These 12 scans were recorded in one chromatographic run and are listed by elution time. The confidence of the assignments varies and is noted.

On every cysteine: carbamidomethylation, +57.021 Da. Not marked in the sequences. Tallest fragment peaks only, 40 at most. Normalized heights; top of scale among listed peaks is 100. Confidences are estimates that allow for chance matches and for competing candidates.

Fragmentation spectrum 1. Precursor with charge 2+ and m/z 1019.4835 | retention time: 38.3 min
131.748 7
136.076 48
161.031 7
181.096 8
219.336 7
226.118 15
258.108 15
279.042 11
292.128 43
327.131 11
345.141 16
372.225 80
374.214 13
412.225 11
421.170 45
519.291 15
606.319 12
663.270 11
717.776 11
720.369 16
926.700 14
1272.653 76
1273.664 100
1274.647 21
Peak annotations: y3 +PQK = 372.225; y4 +F = 519.291; y5 +S = 606.319; y6 +N = 720.369; y11 = 1272.653; b2 +YQ = 292.128; b3 +E = 421.170; internal-PQ = 226.118; internal-QE = 258.108; internal-QES-H2O = 327.131; internal-QES = 345.141; Y immonium = 136.076; y11 M+1 = 1273.664
Putative peptide: YQESQEPLNEVNSFPQK at M+1
Confidence: 0.90
Next best: n/a

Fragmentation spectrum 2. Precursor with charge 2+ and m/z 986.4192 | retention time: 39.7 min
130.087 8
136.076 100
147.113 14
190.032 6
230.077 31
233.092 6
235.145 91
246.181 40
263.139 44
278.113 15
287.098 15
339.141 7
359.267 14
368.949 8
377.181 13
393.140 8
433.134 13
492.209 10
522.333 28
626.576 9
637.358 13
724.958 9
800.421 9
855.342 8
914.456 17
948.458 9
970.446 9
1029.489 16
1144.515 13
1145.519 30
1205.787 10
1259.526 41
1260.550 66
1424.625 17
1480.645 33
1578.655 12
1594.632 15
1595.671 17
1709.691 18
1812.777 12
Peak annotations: y1 +K = 147.113; y2 +V = 246.181; y3 +I = 359.267; y4 +Y = 522.333; y5 +D = 637.358; y6 +Y = 800.421; y7 +N = 914.456; y8 +D = 1029.489; y9 +D = 1144.515; y10 +D = 1259.526; y13 +DGY = 1594.632; b2 +VY = 263.139; b3 +N = 377.181; b4 +D = 492.209; y1-NH3 = 130.087; a2 = 235.145; internal-ND = 230.077; internal-YN = 278.113; internal-NDG = 287.098; internal-YND = 393.140; Y immonium = 136.076; y9 M+1 = 1145.519
Putative peptide: VYNDGYDDDNYDYIVK at M+1
Confidence: 0.90
Next best: n/a

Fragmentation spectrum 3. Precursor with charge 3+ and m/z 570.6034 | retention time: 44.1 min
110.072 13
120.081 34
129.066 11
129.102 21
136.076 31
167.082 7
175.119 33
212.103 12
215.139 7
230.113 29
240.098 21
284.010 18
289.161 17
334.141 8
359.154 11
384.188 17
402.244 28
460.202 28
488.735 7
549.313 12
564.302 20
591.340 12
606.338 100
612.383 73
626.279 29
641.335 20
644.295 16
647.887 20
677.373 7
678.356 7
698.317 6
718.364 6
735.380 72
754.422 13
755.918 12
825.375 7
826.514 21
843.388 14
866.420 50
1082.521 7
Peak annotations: y1 +R = 175.119; y2 +N = 289.161; y3 +L = 402.244; y4 +F = 549.313; y5 +G = 606.338; y6 +E = 735.380; y7 +M = 866.420; b2 +TQ = 230.113; b3 +E = 359.154; b4 +T = 460.202; b6 +PS = 644.295; b8 +AQ = 843.388; y8-H2O++ = 488.735; b2-H2O = 212.103; b6-H2O = 626.279; b8-H2O = 825.375; internal-EGF = 334.141; internal-PSAQ = 384.188; F immonium = 120.081
Putative peptide: TQETPSAQMEGFLNR at M+1
Confidence: 0.90
Next best: n/a

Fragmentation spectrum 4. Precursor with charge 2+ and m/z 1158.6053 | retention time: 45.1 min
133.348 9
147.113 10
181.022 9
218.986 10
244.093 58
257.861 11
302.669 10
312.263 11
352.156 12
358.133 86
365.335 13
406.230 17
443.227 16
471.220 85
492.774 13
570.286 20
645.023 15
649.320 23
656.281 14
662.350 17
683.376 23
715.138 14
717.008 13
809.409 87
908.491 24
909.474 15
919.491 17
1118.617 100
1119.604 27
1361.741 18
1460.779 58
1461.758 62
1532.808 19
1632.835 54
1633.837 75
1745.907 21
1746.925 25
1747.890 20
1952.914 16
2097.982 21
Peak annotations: y1 +K = 147.113; y4 +GTT = 406.230; y6 +QQ = 662.350; y7 +F = 809.409; y8 +V = 908.491; y10 +PI = 1118.617; y15 = 1632.835; y16 +I = 1745.907; b2 +NE = 244.093; b3 +N = 358.133; b4 +L = 471.220; b5 +V = 570.286; b6 +I = 683.376; a4 = 443.227; y15 M+1 = 1633.837; y16 M+1 = 1746.925
Putative peptide: NENLVITGNNQPIVFQQGTTK at M+1
Confidence: 0.90
Next best: n/a

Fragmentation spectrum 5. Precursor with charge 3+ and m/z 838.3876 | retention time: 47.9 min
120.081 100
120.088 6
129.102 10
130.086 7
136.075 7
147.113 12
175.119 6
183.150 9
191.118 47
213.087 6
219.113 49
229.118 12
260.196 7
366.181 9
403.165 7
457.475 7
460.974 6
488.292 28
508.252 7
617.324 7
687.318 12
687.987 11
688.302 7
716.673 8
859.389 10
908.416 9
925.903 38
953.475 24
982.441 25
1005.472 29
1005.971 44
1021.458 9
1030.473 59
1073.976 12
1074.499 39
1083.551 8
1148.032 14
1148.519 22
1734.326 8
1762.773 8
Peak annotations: y1 +K = 147.113; y2 +L = 260.196; y4 +PM = 488.292; y14 = 1762.773; y17++ +PLS = 1030.473; y18++ +S = 1073.976; b2 +FA = 219.113; b3 +F = 366.181; y1-H2O = 129.102; y1-NH3 = 130.086; y17-H2O++ = 1021.458; a2 = 191.118; F immonium = 120.081
Putative peptide: FAFSPLSEEEEEDEQKEPMLK at M+1
Confidence: 0.85
Next best: n/a

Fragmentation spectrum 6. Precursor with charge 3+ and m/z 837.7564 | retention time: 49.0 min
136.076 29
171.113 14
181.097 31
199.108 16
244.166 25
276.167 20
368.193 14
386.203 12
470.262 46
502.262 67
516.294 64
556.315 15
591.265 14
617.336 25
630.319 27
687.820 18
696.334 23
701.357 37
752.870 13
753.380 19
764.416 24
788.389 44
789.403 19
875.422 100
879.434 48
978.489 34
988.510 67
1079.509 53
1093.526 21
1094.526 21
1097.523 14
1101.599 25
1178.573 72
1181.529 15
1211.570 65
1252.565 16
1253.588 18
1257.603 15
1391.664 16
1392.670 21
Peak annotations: y2 +TR = 276.167; y4 +PE = 502.262; y5 +Q = 630.319; y6 +A = 701.357; y7 +S = 788.389; y8 +S = 875.422; y9 +L = 988.510; y10 +L = 1101.599; b5 = 556.315; b11 = 1097.523; b12 +N = 1211.570; b11-H2O = 1079.509; b14-H2O = 1391.664; internal-LG = 171.113; internal-PT-H2O = 181.097; internal-PT = 199.108; b14-H2O M+1 = 1392.670
Putative peptide: FPTPLGPENSGNPTLLSSAQPETR at M+1
Confidence: 0.90
Next best: n/a

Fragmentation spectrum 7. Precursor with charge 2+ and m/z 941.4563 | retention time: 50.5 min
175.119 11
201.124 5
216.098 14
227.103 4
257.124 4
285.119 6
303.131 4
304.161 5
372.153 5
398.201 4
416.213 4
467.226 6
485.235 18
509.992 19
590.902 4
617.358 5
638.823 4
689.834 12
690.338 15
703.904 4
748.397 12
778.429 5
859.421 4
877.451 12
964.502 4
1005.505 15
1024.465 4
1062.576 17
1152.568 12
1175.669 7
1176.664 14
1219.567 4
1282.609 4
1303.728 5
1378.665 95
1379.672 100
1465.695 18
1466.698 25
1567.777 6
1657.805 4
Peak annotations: y1 +R = 175.119; y2 +E = 304.161; y5 +SLL = 617.358; y6 +M = 748.397; y7 +E = 877.451; y8 +Q = 1005.505; y9 +F = 1152.568; y11 +PE = 1378.665; y11++ = 689.834; y12 +S = 1465.695; b2 +LS = 201.124; b4 +NT = 416.213; y7-H2O = 859.421; b4-H2O = 398.201; b5-H2O = 485.235; internal-NT = 216.098; internal-PE = 227.103; internal-SNT-H2O = 285.119; internal-SNT = 303.131; y11++ M+1 = 690.338; y11 M+1 = 1379.672; y12 M+1 = 1466.698
Putative peptide: LSNTSPEFQEMSLLER at M+1
Confidence: 0.90
Next best: n/a

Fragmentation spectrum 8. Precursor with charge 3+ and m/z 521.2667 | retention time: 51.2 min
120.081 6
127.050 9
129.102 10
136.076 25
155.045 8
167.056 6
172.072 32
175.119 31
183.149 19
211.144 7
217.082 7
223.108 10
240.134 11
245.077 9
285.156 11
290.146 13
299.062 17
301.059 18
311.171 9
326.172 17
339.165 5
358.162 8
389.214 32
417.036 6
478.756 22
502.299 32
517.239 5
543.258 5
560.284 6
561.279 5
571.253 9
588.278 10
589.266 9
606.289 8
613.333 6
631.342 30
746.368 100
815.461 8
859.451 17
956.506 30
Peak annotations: y1 +R = 175.119; y2 +D = 290.146; y3 +V = 389.214; y4 +L = 502.299; y5 +E = 631.342; y6 +D = 746.368; y7 +I = 859.451; y8 +P = 956.506; y8++ = 478.756; y9++ +Y = 560.284; b2 +GN = 172.072; b3 +L = 285.156; b6 +ASY = 606.289; y5-H2O = 613.333; b2-NH3 = 155.045; b4-NH3 = 339.165; b6-H2O = 588.278; b6-NH3 = 589.266; internal-PI-CO = 183.149; internal-PI = 211.144; internal-DE-CO = 217.082; internal-DE = 245.077; internal-PID = 326.172; internal-IDE = 358.162; Y immonium = 136.076
Putative peptide: GNLASYPIDELVDR
Confidence: 0.99
Next best: n/a

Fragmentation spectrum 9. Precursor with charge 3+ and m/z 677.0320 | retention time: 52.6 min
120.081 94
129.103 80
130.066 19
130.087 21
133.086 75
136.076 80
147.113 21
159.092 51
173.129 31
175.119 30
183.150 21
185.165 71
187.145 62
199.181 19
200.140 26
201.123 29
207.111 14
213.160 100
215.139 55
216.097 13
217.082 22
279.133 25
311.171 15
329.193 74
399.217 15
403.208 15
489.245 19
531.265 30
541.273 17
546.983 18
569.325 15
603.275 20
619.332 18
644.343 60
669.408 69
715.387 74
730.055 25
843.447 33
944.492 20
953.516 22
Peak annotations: y1 +R = 175.119; y3 +NN = 403.208; y4 +Q = 531.265; y5 +I = 644.343; y6 +A = 715.387; y7 +Q = 843.447; y8 +T = 944.492; b2 +VL = 213.160; a2 = 185.165; W immonium = 159.092
Putative peptide: VLITGSLNWTTQAIQNNR
Confidence: 0.90
Next best: n/a

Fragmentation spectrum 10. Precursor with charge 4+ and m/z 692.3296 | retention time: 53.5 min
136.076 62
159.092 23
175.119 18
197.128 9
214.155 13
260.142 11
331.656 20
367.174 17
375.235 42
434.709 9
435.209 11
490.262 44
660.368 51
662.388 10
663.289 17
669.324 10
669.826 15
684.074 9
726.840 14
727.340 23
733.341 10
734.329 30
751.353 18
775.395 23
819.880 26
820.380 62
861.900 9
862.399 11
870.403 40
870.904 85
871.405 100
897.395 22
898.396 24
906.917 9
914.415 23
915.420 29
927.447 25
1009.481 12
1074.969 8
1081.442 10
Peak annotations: y1 +R = 175.119; y3 +SI = 375.235; y4 +D = 490.262; y6 +GL = 660.368; y7 +D = 775.395; y11++ = 669.324; y12++ +D = 726.840; y13++ +W = 819.880; y14++ +T = 870.403; b6 = 751.353; b7 +Y = 914.415; b5-NH3 = 663.289; b5-H2O++ = 331.656; b6-H2O = 733.341; b6-NH3 = 734.329; b6-H2O++ = 367.174; b7-NH3 = 897.395; b8-H2O = 1009.481; a2 = 214.155; Y immonium = 136.076; W immonium = 159.092; y11++ M+1 = 669.826; y12++ M+1 = 727.340; b7-NH3 M+1 = 898.396
Putative peptide: QIWHDAYLTWDRDQYDGLDSIR
Confidence: 0.99
Next best: n/a

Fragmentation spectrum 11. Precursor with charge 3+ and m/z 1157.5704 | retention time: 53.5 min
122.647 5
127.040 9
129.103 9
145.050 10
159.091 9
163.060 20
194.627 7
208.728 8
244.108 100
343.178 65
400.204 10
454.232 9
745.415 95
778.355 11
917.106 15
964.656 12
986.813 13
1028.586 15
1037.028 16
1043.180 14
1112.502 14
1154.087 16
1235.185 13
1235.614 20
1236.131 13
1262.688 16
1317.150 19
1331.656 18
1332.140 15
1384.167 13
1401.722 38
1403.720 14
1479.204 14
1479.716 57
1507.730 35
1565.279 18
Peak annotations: y7 = 745.415; y13 = 1401.722; y19++ = 1037.028; y21++ +SF = 1154.087; y22++ +Y = 1235.614; y23++ +Y = 1317.150; y26++ +PNN = 1479.716; b2 +GW = 244.108; b3 +V = 343.178; y1-H2O = 129.103; W immonium = 159.091
Putative peptide: GWVLGPNNYYSFASQQ(+0.98)QKPEDTTIPSTELAK
Confidence: 0.30
Next best: GWVLGPNNYYSFASQ(+0.98)QQKPEDTTIPSTELAK (prob. 0.30); GWVLGPNNYYSFASQQQ(+0.98)KPEDTTIPSTELAK (prob. 0.30)
The peaks do not settle the modification site.

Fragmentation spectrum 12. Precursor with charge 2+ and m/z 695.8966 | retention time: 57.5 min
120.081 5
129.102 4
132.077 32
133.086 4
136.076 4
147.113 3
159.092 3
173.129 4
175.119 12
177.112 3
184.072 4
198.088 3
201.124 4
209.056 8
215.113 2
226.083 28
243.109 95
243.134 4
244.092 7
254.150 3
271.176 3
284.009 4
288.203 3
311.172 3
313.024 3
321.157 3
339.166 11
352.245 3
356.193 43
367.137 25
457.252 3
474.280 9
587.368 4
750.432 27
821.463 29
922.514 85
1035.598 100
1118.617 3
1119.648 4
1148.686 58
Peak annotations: y1 +R = 175.119; y2 +I = 288.203; y3 +W = 474.280; y4 +L = 587.368; y5 +Y = 750.432; y6 +A = 821.463; y7 +T = 922.514; y8 +L = 1035.598; y9 +I = 1148.686; b2 +NQ = 243.109; b3 +I = 356.193; y2-NH3 = 271.176; y3-NH3 = 457.252; b2-NH3 = 226.083; b3-NH3 = 339.166; a2 = 215.113; Y immonium = 136.076; W immonium = 159.092
Putative peptide: NQILTAYLWIR
Confidence: 0.99
Next best: n/a

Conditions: organism=Homo sapiens. Proteolytic enzyme: trypsin. The fragmentation method was HCD.